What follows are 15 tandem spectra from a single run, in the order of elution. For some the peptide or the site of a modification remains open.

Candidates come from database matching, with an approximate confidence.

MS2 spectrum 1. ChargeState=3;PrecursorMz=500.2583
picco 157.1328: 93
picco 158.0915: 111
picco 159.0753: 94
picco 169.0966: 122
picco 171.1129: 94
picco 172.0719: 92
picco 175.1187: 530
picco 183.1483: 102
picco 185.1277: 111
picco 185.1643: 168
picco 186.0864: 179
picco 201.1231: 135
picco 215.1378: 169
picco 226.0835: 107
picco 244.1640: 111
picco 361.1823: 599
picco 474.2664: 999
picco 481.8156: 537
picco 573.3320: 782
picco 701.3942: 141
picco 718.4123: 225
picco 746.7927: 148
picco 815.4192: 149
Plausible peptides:
* IAENAGQNGAVIGER, 0.90
Elemental formula: C61H103N21O23
Neutral mass: 1497.753 Da
Peak identities:
175.1187,y1
361.1823,y3
474.2664,y4
573.3320,y5
701.3942,y7
185.1277,b2
158.0915,y1-NH3
157.1328,a2
171.1129,internal AV
172.0719,internal NG
186.0864,internal NA

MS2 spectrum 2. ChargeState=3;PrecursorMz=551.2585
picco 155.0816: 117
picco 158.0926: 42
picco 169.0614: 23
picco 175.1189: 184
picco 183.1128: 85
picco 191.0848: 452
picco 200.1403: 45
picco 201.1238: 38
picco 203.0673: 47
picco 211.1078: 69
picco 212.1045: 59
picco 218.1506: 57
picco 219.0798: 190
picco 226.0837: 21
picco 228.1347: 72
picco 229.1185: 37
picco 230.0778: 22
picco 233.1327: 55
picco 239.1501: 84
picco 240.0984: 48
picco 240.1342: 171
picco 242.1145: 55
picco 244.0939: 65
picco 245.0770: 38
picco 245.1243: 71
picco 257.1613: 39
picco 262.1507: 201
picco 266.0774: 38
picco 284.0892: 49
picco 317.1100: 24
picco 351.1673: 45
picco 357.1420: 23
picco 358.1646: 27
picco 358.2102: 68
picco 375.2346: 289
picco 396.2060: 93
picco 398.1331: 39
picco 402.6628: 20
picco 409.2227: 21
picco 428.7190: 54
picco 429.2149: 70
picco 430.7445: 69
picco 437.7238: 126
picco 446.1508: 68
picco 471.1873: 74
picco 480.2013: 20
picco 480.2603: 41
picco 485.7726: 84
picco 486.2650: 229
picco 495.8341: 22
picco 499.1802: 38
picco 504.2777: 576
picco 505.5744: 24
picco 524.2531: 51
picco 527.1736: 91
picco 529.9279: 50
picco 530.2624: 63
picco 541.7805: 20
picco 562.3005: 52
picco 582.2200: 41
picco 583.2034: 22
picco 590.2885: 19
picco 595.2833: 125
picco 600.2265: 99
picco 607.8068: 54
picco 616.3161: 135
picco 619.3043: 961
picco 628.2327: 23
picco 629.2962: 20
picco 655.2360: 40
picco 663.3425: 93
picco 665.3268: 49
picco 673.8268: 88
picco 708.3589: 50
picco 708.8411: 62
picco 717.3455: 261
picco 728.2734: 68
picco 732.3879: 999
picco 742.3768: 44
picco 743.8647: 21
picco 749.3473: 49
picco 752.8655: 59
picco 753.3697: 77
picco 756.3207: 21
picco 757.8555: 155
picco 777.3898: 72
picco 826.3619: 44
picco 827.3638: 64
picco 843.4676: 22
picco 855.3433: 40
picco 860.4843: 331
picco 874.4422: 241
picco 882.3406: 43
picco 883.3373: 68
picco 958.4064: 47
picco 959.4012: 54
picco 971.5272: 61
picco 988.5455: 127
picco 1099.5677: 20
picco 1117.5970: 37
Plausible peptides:
* M(ox)ASDNEQKLDELSR, 0.99
Elemental formula: C65H110N20O28S
Neutral mass: 1650.754 Da
Peak identities:
175.1189,y1
262.1507,y2
375.2346,y3
504.2777,y4
619.3043,y5
732.3879,y6
860.4843,y7
430.7445,y7²⁺
988.5455,y8
616.3161,y10²⁺
673.8268,y11²⁺
717.3455,y12²⁺
752.8655,y13²⁺
219.0798,b2
158.0926,y1-NH3
245.1243,y2-NH3
358.2102,y3-NH3
486.2650,y4-H2O
485.7726,y8-H2O²⁺
1099.5677,y9-H2O
607.8068,y10-NH3²⁺
743.8647,y13-H2O²⁺
155.0816,b2-CH4SO
242.1145,b3-CH4SO
357.1420,b4-CH4SO
600.2265,b6-CH4SO
191.0848,a2
529.9279,precursor-CH4SO³⁺
183.1128,internal LS-H2O
201.1238,internal LS
203.0673,internal SD
226.0837,internal NE-H2O
229.1185,internal LD
230.0778,internal DN
244.0939,internal NE
245.0770,internal DE
257.1613,internal QK
317.1100,internal SDN
446.1508,internal SDNE
530.2624,precursor-CH4SO³⁺ M+1
753.3697,y13²⁺ M+1

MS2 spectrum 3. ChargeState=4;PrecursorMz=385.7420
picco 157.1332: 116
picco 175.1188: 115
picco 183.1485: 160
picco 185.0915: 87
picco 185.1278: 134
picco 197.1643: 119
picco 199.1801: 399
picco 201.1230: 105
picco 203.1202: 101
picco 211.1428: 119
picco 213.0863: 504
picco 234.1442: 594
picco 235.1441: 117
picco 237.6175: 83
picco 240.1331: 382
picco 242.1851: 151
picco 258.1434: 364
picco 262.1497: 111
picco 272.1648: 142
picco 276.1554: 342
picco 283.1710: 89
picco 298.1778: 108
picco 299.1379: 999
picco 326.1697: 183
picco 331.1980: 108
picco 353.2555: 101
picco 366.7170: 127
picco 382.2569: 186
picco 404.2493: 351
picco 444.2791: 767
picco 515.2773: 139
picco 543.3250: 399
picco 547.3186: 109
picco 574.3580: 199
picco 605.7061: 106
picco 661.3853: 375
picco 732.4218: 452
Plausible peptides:
* KLKPDLIASGIKEK, 0.90
Elemental formula: C70H126N18O20
Neutral mass: 1538.939 Da
Peak identities:
276.1554,y2
404.2493,y3
574.3580,y5
661.3853,y6
331.1980,y6²⁺
732.4218,y7
366.7170,y7²⁺
242.1851,b2
258.1434,y2-H2O
353.2555,b3-NH3
283.1710,b5-NH3²⁺
326.1697,internal PDL

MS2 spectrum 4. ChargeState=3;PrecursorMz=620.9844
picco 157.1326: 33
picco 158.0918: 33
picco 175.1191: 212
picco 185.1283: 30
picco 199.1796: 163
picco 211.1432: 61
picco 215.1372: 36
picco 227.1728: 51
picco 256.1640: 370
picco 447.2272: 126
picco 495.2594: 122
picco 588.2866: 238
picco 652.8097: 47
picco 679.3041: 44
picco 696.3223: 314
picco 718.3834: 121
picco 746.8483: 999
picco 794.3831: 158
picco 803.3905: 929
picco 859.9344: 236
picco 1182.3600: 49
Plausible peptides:
* AAILTSEGERDSAINSAR, 0.99
Elemental formula: C75H129N25O30
Neutral mass: 1859.931 Da
Peak identities:
175.1191,y1
447.2272,y4
718.3834,y7
495.2594,y9²⁺
588.2866,y11²⁺
652.8097,y12²⁺
696.3223,y13²⁺
746.8483,y14²⁺
803.3905,y15²⁺
859.9344,y16²⁺
256.1640,b3
158.0918,y1-NH3
794.3831,y15-H2O²⁺
157.1326,internal AI-CO
185.1283,internal AI
199.1796,internal IL-CO
215.1372,internal LT
227.1728,internal IL

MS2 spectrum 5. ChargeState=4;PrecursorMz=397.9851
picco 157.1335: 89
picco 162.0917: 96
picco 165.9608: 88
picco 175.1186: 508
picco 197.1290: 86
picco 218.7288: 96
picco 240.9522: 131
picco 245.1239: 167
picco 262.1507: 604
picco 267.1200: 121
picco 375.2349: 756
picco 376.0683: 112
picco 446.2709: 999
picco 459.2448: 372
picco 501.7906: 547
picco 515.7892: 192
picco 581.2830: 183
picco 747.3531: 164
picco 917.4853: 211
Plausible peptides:
* FTRKPTGEILAISR, 0.90
Elemental formula: C71H121N21O20
Neutral mass: 1587.911 Da
Peak identities:
175.1186,y1
262.1507,y2
375.2349,y3
446.2709,y4
917.4853,b8
459.2448,b8²⁺
515.7892,b9²⁺
245.1239,y2-NH3

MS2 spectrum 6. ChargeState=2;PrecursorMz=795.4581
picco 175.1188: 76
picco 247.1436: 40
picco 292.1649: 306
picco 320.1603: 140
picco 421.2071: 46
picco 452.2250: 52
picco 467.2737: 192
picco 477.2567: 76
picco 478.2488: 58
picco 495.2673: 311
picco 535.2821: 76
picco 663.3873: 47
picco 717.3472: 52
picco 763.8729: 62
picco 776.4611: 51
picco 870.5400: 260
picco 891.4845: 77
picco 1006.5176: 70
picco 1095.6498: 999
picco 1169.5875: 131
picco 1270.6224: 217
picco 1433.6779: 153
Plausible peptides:
* AKASHPQPTLLALSR, 0.60
Neutral mass: 1588.902 Da
Peak identities:
175.1188,y1
870.5400,y8
1095.6498,y10
495.2673,b5
477.2567,b5-H2O
478.2488,b5-NH3
467.2737,a5

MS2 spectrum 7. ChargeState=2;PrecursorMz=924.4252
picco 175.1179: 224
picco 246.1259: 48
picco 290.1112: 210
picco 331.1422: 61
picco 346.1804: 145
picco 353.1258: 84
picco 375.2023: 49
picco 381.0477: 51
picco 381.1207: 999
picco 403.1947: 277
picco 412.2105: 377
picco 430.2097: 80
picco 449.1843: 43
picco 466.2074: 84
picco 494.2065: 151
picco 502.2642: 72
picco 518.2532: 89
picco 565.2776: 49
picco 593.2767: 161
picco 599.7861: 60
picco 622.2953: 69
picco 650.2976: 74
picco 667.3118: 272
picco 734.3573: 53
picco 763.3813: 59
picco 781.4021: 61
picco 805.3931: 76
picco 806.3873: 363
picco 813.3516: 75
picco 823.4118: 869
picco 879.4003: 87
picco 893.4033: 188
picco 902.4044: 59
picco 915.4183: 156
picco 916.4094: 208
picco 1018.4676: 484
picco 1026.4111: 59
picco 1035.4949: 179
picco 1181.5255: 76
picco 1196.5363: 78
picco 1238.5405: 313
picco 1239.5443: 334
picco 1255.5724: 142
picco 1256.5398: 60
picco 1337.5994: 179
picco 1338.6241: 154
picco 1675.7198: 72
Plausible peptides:
* YGC(cam)IVGYPDGTYRGNR, 0.99
Elemental formula: C80H118N24O25S
Neutral mass: 1846.836 Da
Peak identities:
175.1179,y1
346.1804,y3
823.4118,y7
1035.4949,y9
518.2532,y9²⁺
599.7861,y10²⁺
1255.5724,y11
734.3573,y13²⁺
381.1207,b3
494.2065,b4
593.2767,b5
650.2976,b6
813.3516,b7
805.3931,y7-H2O
806.3873,y7-NH3
1018.4676,y9-NH3
1181.5255,y10-NH3
1238.5405,y11-NH3
1337.5994,y12-NH3
353.1258,a3
466.2074,a4
565.2776,a5
622.2953,a6
915.4183,precursor-H2O²⁺
331.1422,internal GC(cam)I
430.2097,internal GC(cam)IV
1239.5443,y11-NH3 M+1

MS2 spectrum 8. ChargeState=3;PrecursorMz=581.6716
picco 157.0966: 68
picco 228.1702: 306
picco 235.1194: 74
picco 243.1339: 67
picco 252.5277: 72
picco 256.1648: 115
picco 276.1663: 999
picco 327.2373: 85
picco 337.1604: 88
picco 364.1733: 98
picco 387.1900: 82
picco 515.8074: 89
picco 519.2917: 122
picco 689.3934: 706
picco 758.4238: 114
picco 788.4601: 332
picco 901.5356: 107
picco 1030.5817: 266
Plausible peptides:
* VKVGETVELVGIKDTR, 0.99
Elemental formula: C76H135N21O25
Neutral mass: 1741.993 Da
Peak identities:
276.1663,y2
519.2917,y4
689.3934,y6
788.4601,y7
901.5356,y8
1030.5817,y9
515.8074,y9²⁺
758.4238,y14²⁺
228.1702,b2
327.2373,b3
157.0966,internal VG
243.1339,internal EL
387.1900,internal VGET

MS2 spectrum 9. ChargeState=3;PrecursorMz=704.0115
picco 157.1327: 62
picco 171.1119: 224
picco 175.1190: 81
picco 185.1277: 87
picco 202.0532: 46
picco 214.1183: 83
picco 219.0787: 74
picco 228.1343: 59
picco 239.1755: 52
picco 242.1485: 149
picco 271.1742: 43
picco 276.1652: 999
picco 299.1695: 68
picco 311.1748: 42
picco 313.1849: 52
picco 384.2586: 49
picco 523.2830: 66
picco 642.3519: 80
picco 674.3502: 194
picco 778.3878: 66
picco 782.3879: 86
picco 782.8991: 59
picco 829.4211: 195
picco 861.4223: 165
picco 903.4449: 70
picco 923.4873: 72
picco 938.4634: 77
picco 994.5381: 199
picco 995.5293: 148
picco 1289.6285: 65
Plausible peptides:
* AVAM(ox)SATDGLVRGM(ox)EVVDTR, 0.90
Elemental formula: C85H148N26O32S2
Neutral mass: 2109.013 Da
Peak identities:
175.1190,y1
276.1652,y2
674.3502,y12²⁺
782.3879,y14²⁺
861.4223,y16²⁺
171.1119,b2
242.1485,b3
642.3519,y12-CH4SO²⁺
829.4211,y16-CH4SO²⁺
219.0787,internal AM(ox)

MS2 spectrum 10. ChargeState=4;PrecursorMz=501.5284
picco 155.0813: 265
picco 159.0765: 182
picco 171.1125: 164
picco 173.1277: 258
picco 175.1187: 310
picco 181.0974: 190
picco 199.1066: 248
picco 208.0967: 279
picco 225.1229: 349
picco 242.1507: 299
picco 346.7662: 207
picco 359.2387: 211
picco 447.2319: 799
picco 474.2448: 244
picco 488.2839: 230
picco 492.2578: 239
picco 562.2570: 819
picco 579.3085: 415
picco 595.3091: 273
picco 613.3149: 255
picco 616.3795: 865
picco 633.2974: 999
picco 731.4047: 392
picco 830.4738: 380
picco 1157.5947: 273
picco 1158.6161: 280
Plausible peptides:
* LQPGLHSIPTEVDKEIAR, 0.90
Elemental formula: C88H147N25O28
Neutral mass: 2002.084 Da
Peak identities:
175.1187,y1
359.2387,y3
488.2839,y4
616.3795,y5
731.4047,y6
830.4738,y7
579.3085,y10²⁺
242.1507,b2
225.1229,b2-NH3
492.2578,internal PGLHS

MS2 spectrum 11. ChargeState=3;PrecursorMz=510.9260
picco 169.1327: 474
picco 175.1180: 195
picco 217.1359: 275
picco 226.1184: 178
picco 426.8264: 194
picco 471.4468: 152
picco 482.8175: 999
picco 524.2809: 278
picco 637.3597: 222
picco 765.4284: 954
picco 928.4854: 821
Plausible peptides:
* IMDDKYGALTFTR, 0.90
Elemental formula: C68H107N17O21S
Neutral mass: 1529.756 Da
Peak identities:
175.1180,y1
524.2809,y4
637.3597,y5
765.4284,y7
928.4854,y8
217.1359,a2

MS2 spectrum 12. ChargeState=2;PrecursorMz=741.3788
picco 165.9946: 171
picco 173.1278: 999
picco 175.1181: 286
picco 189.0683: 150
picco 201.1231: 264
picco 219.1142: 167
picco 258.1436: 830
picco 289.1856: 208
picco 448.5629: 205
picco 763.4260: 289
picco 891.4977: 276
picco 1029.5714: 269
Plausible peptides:
* SIGMAMQTLM(ox)LAAK, 0.85
Elemental formula: C62H112N16O19S3
Neutral mass: 1480.743 Da
Peak identities:
289.1856,y3
763.4260,y7
891.4977,y8
201.1231,b2
258.1436,b3
1029.5714,y10-CH4SO
173.1278,a2
189.0683,internal GM

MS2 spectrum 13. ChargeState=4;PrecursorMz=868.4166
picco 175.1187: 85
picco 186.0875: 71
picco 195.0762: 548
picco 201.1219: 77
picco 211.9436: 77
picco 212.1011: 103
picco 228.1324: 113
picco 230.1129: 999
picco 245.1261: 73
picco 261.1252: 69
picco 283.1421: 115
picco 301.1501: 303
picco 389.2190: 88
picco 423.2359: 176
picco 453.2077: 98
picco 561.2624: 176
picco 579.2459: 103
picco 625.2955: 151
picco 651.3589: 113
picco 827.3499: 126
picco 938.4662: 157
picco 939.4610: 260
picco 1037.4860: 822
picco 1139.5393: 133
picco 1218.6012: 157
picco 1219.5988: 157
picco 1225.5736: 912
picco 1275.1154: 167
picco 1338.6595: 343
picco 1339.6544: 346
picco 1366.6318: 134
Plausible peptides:
* TQATDSGFVQPYKGDPFVGHLSTPISDSDFTR, 0.90
Elemental formula: C154H228N40O52
Neutral mass: 3469.637 Da
Peak identities:
175.1187,y1
423.2359,y3
625.2955,y5
827.3499,y7
1037.4860,y9
1225.5736,y11
1338.6595,y12
938.4662,y17²⁺
1218.6012,y22²⁺
230.1129,b2
301.1501,b3
261.1252,y4-NH3²⁺
561.2624,y10-NH3²⁺
212.1011,b2-H2O
283.1421,b3-H2O
201.1219,internal LS
228.1324,internal VQ
389.2190,internal PYK
651.3589,internal PFVGHL
1339.6544,y12 M+1

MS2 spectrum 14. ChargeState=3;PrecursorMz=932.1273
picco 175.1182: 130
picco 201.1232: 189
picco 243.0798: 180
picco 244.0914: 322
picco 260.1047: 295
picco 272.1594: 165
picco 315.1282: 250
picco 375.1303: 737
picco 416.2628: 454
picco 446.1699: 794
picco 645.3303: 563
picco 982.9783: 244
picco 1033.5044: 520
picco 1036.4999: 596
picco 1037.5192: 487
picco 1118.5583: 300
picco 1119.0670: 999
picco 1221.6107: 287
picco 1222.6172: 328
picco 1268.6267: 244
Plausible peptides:
* MQDAITAVINSSDVQGKYLDNDALGR, 0.90
Elemental formula: C117H192N34O43S
Neutral mass: 2793.360 Da
Peak identities:
175.1182,y1
416.2628,y4
645.3303,y6
1036.4999,y9
1221.6107,y11
982.9783,y18²⁺
1118.5583,y21²⁺
260.1047,b2
375.1303,b3
446.1699,b4
243.0798,b2-NH3
244.0914,internal QD
272.1594,internal TAV
315.1282,internal QDA
1222.6172,y11 M+1

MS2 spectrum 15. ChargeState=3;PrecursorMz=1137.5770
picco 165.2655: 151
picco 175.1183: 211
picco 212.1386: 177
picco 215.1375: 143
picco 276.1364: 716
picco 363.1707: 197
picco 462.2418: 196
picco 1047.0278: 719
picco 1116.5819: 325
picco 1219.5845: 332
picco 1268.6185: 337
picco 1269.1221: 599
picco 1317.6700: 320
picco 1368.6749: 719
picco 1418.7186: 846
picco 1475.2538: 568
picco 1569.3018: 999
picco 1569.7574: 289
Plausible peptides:
* M(ox)KSVLSTTVASADLAGRFPSGSDLESVQGSLQR, 0.90
Elemental formula: C143H240N42O52S
Neutral mass: 3409.709 Da
Peak identities:
175.1183,y1
1116.5819,y10
1418.7186,y28²⁺
1475.2538,y29²⁺
276.1364,b2
363.1707,b3
462.2418,b4
1047.0278,b21²⁺
1269.1221,b25²⁺
212.1386,b2-CH4SO

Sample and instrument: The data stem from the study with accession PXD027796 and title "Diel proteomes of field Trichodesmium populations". Hand-picked colonies rinsed in filtered seawater, collected on 0.2 µm filters and flash frozen; SDS protein extraction, tube-gel trypsin digestion; 4 h C18 nanoLC gradient on a Q Exactive HF, MS1 m/z 380-1280, data-dependent acquisition. Sample conditions: organism: Trichodesmium; material: colonies of mixed morphology; setting: open ocean surface, subtropical Atlantic; extract: SDS protein extract, tryptic digest. Digest: trypsin. Source instrument: Q Exactive HF.